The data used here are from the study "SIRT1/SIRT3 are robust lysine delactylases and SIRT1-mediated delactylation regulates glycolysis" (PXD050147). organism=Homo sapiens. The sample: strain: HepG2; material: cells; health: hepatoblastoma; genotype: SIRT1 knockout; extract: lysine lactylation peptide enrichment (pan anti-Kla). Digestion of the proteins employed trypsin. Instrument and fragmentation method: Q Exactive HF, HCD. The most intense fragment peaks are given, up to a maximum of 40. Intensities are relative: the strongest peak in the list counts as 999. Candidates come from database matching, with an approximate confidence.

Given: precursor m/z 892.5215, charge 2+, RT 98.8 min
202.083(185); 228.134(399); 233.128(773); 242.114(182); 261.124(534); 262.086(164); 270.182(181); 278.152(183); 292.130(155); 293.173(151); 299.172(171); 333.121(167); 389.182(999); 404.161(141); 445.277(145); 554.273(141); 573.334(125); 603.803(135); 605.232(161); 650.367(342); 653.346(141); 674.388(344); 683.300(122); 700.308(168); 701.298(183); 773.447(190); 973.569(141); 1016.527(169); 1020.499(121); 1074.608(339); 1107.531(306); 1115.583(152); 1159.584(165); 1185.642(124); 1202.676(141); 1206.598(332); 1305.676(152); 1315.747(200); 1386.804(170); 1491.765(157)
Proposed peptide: GLVQALQTK(+72.02)VTQQGLK
Confidence: 75%
Could also be: none close
Measured neutral mass: 1783.028 Da
Ions assigned:
  674.388 y6
  1074.608 y9
  1315.747 y11
  773.447 y7
  270.182 b3
  299.172 VQA internal
  1386.804 y12
  445.277 y4
  1202.676 y10
  973.569 y8
  573.334 y5
  1185.642 y10-NH3